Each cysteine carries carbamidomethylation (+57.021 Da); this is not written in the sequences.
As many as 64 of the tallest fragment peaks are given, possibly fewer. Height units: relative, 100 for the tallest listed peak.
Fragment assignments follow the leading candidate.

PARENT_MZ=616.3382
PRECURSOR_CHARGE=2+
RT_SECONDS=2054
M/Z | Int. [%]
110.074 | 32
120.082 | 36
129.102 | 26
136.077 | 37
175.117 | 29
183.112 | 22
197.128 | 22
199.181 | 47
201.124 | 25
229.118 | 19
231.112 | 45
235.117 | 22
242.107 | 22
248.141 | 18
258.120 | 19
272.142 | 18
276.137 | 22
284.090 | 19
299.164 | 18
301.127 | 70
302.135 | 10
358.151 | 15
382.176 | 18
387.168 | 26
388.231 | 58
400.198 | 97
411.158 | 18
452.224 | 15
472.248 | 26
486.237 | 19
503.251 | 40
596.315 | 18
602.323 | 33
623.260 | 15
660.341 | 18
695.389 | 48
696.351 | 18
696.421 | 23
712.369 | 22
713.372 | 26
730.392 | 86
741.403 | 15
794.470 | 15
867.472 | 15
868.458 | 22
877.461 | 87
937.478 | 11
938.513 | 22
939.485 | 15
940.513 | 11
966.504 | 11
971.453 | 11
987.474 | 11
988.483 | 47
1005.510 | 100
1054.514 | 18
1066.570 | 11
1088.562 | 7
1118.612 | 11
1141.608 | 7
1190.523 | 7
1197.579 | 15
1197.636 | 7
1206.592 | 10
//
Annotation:
- y1+ +R, 175.117
- y3+ +VN, 388.231
- y4+ +D, 503.251
- y5+ +V, 602.323
- y6+ +Q, 730.392
- y7+ +F, 877.461
- y8+ +Q, 1005.510
- y9+ +I, 1118.612
- y4-NH3+, 486.237
- y6-H2O+, 712.369
- y6-NH3+, 713.372
- y8-NH3+, 988.483
- a2+, 199.181
- imm(F), 120.082
Likeliest peptide: LIQFQVDVNR
Confidence: probable
Competing matches: none in contention
PTMs: none
Chemical formula: C55H90N16O16
Bonds covered: 8 of 9
Protein: Dynein axonemal heavy chain 3 (DNAH3, A0A5F9CGZ8)
Position in protein: 631-640
Precursor neutral mass: 1230.662 Da
Order taken from the database: V8-N9

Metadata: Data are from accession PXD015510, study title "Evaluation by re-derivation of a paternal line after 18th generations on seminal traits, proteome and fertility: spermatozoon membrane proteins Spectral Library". The sample analysed here came from Oryctolagus cuniculus cuniculus. Conditions of this sample: strain: paternal line R; material: spermatozoa. Proteolysis was carried out with trypsin. Data acquired on TripleTOF 5600.